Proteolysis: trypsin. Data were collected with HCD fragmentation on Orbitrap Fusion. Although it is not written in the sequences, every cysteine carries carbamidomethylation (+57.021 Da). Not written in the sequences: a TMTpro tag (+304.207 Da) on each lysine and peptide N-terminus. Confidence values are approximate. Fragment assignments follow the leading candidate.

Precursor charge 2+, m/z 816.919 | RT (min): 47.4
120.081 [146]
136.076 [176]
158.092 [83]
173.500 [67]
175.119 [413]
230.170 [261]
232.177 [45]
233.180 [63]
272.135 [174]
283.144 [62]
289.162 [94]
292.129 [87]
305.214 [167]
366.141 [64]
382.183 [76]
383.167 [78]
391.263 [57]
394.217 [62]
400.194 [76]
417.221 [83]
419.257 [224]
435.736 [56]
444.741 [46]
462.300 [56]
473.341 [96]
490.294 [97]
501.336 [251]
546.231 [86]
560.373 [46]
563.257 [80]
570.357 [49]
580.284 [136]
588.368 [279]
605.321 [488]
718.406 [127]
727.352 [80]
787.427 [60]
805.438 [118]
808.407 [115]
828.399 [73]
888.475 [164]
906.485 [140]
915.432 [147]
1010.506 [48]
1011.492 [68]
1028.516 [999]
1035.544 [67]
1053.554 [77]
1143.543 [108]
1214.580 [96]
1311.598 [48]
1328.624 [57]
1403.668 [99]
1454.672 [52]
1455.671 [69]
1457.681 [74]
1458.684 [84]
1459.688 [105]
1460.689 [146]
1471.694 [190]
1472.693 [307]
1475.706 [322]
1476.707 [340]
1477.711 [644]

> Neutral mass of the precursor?
A neutral mass of 1631.823 Da follows from (m/z − 1.00728) × 2.

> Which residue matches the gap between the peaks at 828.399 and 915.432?
gap=87.033; residue=serine (S); residue mass=87.032

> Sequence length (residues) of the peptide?
11 amino acid residues.

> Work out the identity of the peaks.
120.081 [F immonium] | 136.076 [Y immonium] | 158.092 [y1-NH3] | 175.119 [y1] | 272.135 [y2-NH3] | 289.162 [y2] | 292.129 [int. YQ] | 305.214 [cleaved tag] | 391.263 [a1] | 400.194 [y3-NH3] | 417.221 [y3] | 419.257 [b1] | 462.300 [a2] | 490.294 [b2] | 563.257 [y4-NH3] | 580.284 [y4] | 605.321 [b3] | 718.406 [b4] | 727.352 [y5] | 787.427 [b5-H2O] | 805.438 [b5] | 808.407 [p-NH3²⁺] | 828.399 [y6] | 888.475 [b6-H2O] | 906.485 [b6] | 915.432 [y7] | 1010.506 [y8-H2O] | 1011.492 [y8-NH3] | 1028.516 [y8] | 1035.544 [b7-H2O] | 1053.554 [b7] | 1143.543 [y9] | 1214.580 [y10]

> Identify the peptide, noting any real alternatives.
NADLSTFYQNR (confidence 99%)

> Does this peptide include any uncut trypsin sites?
The peptide contains none.